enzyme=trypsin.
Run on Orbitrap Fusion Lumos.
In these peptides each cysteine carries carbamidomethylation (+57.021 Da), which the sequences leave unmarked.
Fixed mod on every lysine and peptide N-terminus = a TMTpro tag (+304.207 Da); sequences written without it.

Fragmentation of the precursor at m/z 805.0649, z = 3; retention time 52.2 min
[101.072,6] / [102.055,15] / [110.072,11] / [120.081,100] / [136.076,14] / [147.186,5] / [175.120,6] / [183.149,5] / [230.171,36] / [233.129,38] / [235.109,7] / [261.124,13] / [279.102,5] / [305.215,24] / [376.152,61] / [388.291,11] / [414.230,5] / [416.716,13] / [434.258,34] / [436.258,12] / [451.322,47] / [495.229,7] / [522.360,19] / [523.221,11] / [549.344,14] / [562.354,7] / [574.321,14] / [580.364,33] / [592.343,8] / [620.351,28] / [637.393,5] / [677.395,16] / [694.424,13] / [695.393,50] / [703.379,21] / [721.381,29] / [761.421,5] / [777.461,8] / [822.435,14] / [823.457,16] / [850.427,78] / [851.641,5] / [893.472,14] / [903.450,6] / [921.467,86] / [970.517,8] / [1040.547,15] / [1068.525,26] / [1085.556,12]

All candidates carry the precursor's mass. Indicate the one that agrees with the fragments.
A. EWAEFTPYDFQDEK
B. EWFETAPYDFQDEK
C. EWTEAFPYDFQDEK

Option C.

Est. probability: 0.90
Matched peaks: immonium Q at 101.072; immonium E at 102.055; immonium F at 120.081; immonium Y at 136.076; internal PY-28 at 233.129; internal PY at 261.124; tag ion at 305.215; internal PYD at 376.152; b_1 at 434.258; y_1 at 451.322; internal FPYD at 523.221; y_2-18 at 562.354; y_2 at 580.364; a_2 at 592.343; y_3 at 695.393; b_3-18 at 703.379; b_3 at 721.381; a_4 at 822.435; y_4 at 823.457; b_4 at 850.427; a_5 at 893.472; b_5-18 at 903.450; b_5 at 921.467; y_5 at 970.517; a_6 at 1040.547; b_6 at 1068.525; y_6 at 1085.556